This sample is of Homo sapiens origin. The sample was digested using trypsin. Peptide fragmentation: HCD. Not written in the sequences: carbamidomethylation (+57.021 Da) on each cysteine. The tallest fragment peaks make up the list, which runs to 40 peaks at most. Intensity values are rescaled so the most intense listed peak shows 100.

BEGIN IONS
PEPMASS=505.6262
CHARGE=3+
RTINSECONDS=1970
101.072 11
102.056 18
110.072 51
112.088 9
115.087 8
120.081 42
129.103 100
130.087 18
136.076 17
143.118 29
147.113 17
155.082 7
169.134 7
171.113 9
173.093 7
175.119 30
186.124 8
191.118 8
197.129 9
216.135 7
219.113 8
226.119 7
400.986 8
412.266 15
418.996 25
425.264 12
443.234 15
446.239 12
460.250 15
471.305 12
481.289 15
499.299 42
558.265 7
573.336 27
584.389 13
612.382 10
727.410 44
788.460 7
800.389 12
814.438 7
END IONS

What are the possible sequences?
1) RALASIDSKLNQAK	0.99

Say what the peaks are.
imm(Q) 101.072, imm(R-17) 112.088, y1-18 129.103, y1-17 130.087, y1 147.113, b4 412.266, y4 460.250, a5 471.305, b5-18 481.289, b5 499.299, y5 573.336, a6 584.389, b6 612.382, b7 727.410, y7 788.460, b8 814.438

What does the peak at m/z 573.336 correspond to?
The peak at m/z 573.336 belongs to y5, i.e. the last 5 residues (LNQAK), charge 1+.

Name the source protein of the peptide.
Vinculin (VCL, P18206), residues 268 to 281.